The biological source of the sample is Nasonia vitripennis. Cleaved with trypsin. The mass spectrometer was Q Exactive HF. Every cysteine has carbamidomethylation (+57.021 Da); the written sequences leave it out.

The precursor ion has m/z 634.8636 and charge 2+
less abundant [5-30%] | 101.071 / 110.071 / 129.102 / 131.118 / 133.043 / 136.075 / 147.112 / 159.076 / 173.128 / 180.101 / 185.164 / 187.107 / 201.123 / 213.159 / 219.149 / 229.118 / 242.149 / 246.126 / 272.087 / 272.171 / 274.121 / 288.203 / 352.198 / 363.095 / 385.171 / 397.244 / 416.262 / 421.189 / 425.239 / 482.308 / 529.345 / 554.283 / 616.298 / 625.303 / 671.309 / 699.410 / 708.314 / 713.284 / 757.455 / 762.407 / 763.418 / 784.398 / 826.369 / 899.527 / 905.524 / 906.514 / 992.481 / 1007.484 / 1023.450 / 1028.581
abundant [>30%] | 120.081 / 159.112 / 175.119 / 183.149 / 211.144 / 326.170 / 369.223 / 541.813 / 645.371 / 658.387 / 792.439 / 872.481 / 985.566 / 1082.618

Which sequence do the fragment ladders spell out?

Precursor at m/z 634.8636 and 2+, hence neutral mass 1267.713 Da.

y ladder as read from the C-terminus, with water plus a proton (19.018) as the base:
y1 175.119: +156.101 = R
y2 288.203: +113.084 = L/I
y3 416.262: +128.059 = Q
y4 529.345: +113.083 = L/I
y5 658.387: +129.042 = E
y6 757.455: +99.068 = V
y7 872.481: +115.026 = D
y8 985.566: +113.085 = L/I
y9 1082.618: +97.052 = P
From the final y ion to the full peptide (MH+): 186.10 = a gap that fits S + V (order open)

Series: b; read from: N-terminus; start: a proton (1.007):
b2 187.107: +186.100 = a gap that fits S + V (order open)
b4 397.244: +210.137 = a gap that fits L/I + P (order open)

That gives <186.100>PLDVELQLR; these steps do not settle the rest. Any L could be I.

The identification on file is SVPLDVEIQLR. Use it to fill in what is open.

186.100 Da is SV, whose residues add up to 186.100.
Calculated mass 1267.714 Da; observed 1267.713 Da.

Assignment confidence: 0.99
Fragment annotation: y1 at 175.12; y2 at 288.20; y3 at 416.26; y4 at 529.35; y5 at 658.39; y6 at 757.46; y7 at 872.48; y8 at 985.57; y9 at 1082.62; y9^2+ at 541.81; b2 at 187.11; b4 at 397.24; a2 at 159.11; internal PLD at 326.17; internal VPLD at 425.24; internal PLDVE at 554.28; imm(Q) at 101.07
Probably mixed in: SDCLFYLPPR, charge 2, m/z 634.31; its peaks: y2 at 272.17; b3 at 363.10; y3 at 369.22; y4 at 482.31; y5 at 645.37; y6 at 792.44; y7 at 905.52